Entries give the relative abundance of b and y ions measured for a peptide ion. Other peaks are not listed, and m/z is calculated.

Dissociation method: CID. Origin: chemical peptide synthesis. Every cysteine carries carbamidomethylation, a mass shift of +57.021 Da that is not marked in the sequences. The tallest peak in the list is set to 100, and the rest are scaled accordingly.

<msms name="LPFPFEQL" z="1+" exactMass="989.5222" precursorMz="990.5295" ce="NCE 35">
<mass_to_charge>358.213 389.203 455.265 536.271 602.334 633.324 731.376 780.393 859.435 877.445</mass_to_charge>
<int>2 3 1 2 5 100 28 35 42 27</int>
<label>"b3" "y3" "b4" "y4" "b5" "y5" "b6" "y6" "b7" "y7"</label>
</msms>

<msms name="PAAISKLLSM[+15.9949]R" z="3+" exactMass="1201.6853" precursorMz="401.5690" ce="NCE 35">
<mass_to_charge>169.097 175.119 240.134 261.639 284.676 318.181 322.154 341.218 353.218 382.228 409.186 425.744 440.250 441.276 482.286 514.794 517.805 522.270 553.324 568.345 635.354 681.429 850.482</mass_to_charge>
<int>17 29 10 2 4 13 4 15 18 11 25 11 9 4 21 2 100 46 98 14 16 2 2</int>
<label>"b2" "y1" "b3" "y4^2+" "b6^2+" "y5^2+" "y2" "b7^2+" "b4" "y6^2+" "y3" "y7^2+" "b5" "b9^2+" "y8^2+" "b10^2+" "y9^2+" "y4" "y10^2+" "b6" "y5" "b7" "y7"</label>
</msms>

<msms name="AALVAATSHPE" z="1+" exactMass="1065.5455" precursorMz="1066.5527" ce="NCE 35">
<mass_to_charge>355.234 382.172 426.271 469.204 497.308 570.252 598.356 641.289 685.388 712.326 811.394 822.447 919.500 924.479</mass_to_charge>
<int>2 8 6 9 11 9 11 9 9 9 5 100 8 5</int>
<label>"b4" "y3" "b5" "y4" "b6" "y5" "b7" "y6" "b8" "y7" "y8" "b9" "b10" "y9"</label>
</msms>

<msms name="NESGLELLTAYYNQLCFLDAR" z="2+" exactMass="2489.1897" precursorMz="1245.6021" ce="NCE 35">
<mass_to_charge>361.183 474.267 621.336 630.273 743.357 767.361 781.366 856.441 894.450 930.969 957.489 1022.509 1028.526 1124.059 1136.552 1191.589 1299.615 1354.652 1462.678 1468.695 1533.715 1596.754 1634.763 1709.838 1747.847 1860.931 1869.869 1989.974</mass_to_charge>
<int>3 3 10 2 4 2 27 8 18 2 7 11 11 1 44 14 62 8 100 3 45 6 59 11 19 10 5 4</int>
<label>"y3" "y4" "y5" "b6" "b7" "y12^2+" "y6" "b8" "y7" "y15^2+" "b9" "y8" "b10" "y19^2+" "y9" "b11" "y10" "b12" "y11" "b13" "y12" "b14" "y13" "b15" "y14" "y15" "b16" "y16"</label>
</msms>

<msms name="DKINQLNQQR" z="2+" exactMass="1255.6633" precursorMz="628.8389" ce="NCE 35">
<mass_to_charge>244.129 303.178 357.213 413.725 431.236 450.736 471.256 541.783 545.279 571.325 599.315 658.363 712.399 786.422 826.442 900.465 954.500 1013.549 1082.559</mass_to_charge>
<int>9 6 12 2 14 2 5 2 38 51 7 29 9 34 3 100 2 38 3</int>
<label>"b2" "y2" "b3" "b7^2+" "y3" "y7^2+" "b4" "b9^2+" "y4" "y9^2+" "b5" "y5" "b6" "y6" "b7" "y7" "b8" "y8" "b9"</label>
</msms>

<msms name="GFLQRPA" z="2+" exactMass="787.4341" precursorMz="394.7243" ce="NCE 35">
<mass_to_charge>187.108 205.097 236.137 292.679 301.674 318.181 343.209 350.200 366.214 446.240 471.267 584.352 602.341 731.420</mass_to_charge>
<int>18 26 5 83 5 38 50 9 100 21 85 53 23 2</int>
<label>"y2" "b2" "y4^2+" "y5^2+" "b5^2+" "b3" "y3" "b6^2+" "y6^2+" "b4" "y4" "y5" "b5" "y6"</label>
</msms>

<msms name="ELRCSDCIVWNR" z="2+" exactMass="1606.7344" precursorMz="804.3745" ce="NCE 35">
<mass_to_charge>289.162 381.166 399.235 424.216 475.241 559.266 574.310 605.261 646.298 683.311 687.394 717.319 739.853 761.325 847.424 921.355 962.451 1034.439 1049.483 1133.508 1209.514 1319.587 1433.630</mass_to_charge>
<int>2 2 4 2 11 2 10 1 4 6 4 1 100 80 88 3 6 4 6 14 8 4 7</int>
<label>"y2" "b6^2+" "b3" "y6^2+" "y3" "b4" "y4" "y9^2+" "b5" "y10^2+" "y5" "b11^2+" "y11^2+" "b6" "y6" "b7" "y7" "b8" "y8" "b9" "y9" "b10" "b11"</label>
</msms>

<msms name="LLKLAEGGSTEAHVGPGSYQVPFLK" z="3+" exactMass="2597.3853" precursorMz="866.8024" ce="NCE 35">
<mass_to_charge>260.197 355.270 435.258 468.354 491.274 504.318 519.785 539.392 568.311 585.822 596.822 603.386 646.356 654.351 668.434 703.886 714.885 725.456 731.445 732.396 750.404 780.923 782.477 809.433 814.925 852.949 894.508 908.965 934.481 937.476 965.987 970.557 981.540 998.510 1030.508 1038.562 1048.045 1066.026 1096.571 1099.599 1122.568 1135.615 1170.105 1170.636 1186.616 1192.636 1226.647 1243.158 1291.704 1307.695 1406.764 1428.763 1463.785 1499.801 1628.843</mass_to_charge>
<int>1 4 1 18 1 25 1 11 7 2 5 5 4 30 19 38 12 4 6 18 26 6 6 10 4 5 5 10 6 18 88 3 5 4 29 6 34 100 2 8 82 28 7 14 25 67 7 2 16 6 1 3 1 3 2</int>
<label>"y2" "b3" "b9^2+" "b4" "y8^2+" "y4" "y9^2+" "b5" "y10^2+" "b12^2+" "y11^2+" "y5" "y12^2+" "b13^2+" "b6" "b14^2+" "y13^2+" "b7" "y6" "b15^2+" "y14^2+" "b16^2+" "b8" "b17^2+" "y15^2+" "b18^2+" "y7" "y17^2+" "b19^2+" "y18^2+" "y19^2+" "b10" "y8" "b20^2+" "y20^2+" "y9" "b21^2+" "y21^2+" "b22^2+" "b11" "y22^2+" "y10" "b23^2+" "b12" "y23^2+" "y11" "b24^2+" "y24^2+" "y12" "b13" "b14" "y13" "b15" "y14" "y15"</label>
</msms>

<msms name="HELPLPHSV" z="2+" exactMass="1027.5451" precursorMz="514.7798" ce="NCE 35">
<mass_to_charge>205.118 239.126 267.109 342.177 344.195 380.193 412.724 439.230 456.240 477.246 590.330 649.367 687.382 762.451 824.441 891.493</mass_to_charge>
<int>4 5 46 5 4 36 96 46 100 4 62 59 20 57 9 12</int>
<label>"y2" "b4^2+" "b2" "y3" "b6^2+" "b3" "b7^2+" "y4" "b8^2+" "b4" "b5" "y6" "b6" "y7" "b7" "y8"</label>
</msms>

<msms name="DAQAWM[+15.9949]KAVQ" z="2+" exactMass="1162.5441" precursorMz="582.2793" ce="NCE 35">
<mass_to_charge>246.145 315.130 386.167 389.699 424.192 445.277 459.711 489.247 509.245 524.766 572.246 592.312 719.282 778.392 847.377 849.429 918.414 1017.482</mass_to_charge>
<int>8 4 8 2 1 7 21 10 26 9 5 6 4 13 2 10 24 100</int>
<label>"y2" "b3" "b4" "y6^2+" "b7^2+" "y4" "b8^2+" "y8^2+" "b9^2+" "y9^2+" "b5" "y5" "b6" "y6" "b7" "y7" "b8" "b9"</label>
</msms>

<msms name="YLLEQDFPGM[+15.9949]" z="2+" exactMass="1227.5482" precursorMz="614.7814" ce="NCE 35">
<mass_to_charge>223.075 277.155 320.127 390.239 467.196 519.281 582.223 647.340 710.281 762.367 839.324 909.435 1006.488 1063.510</mass_to_charge>
<int>6 12 100 12 31 25 56 12 38 19 25 94 25 31</int>
<label>"y2" "b2" "y3" "b3" "y4" "b4" "y5" "b5" "y6" "b6" "y7" "b7" "b8" "b9"</label>
</msms>

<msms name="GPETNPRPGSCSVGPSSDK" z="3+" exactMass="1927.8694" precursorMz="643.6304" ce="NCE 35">
<mass_to_charge>284.124 385.172 436.204 499.215 533.257 589.261 590.278 667.312 670.307 689.346 715.838 752.369 772.860 776.378 823.384 887.905 891.889 1177.515</mass_to_charge>
<int>2 2 1 5 2 5 6 2 2 2 100 1 21 2 30 12 2 1</int>
<label>"b3" "b4" "y4" "b5" "y5" "y12^2+" "y6" "y13^2+" "b13^2+" "y7" "y14^2+" "b7" "y15^2+" "y8" "y16^2+" "y17^2+" "b18^2+" "y12"</label>
</msms>

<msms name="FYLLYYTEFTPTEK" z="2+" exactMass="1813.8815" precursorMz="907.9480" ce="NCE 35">
<mass_to_charge>276.155 311.139 377.203 424.223 474.256 476.735 537.307 558.266 575.304 639.798 696.340 700.370 722.372 752.882 851.415 863.434 952.462 964.482 1093.524 1115.526 1240.593 1278.589 1341.640 1391.673 1504.757 1539.741 1668.783</mass_to_charge>
<int>2 14 4 23 100 2 16 2 50 1 4 27 37 8 39 66 47 12 20 75 31 62 55 19 6 2 4</int>
<label>"y2" "b2" "y3" "b3" "y4" "y8^2+" "b4" "y9^2+" "y5" "y10^2+" "y11^2+" "b5" "y6" "y12^2+" "y7" "b6" "y8" "b7" "b8" "y9" "b9" "y10" "b10" "y11" "y12" "b12" "b13"</label>
</msms>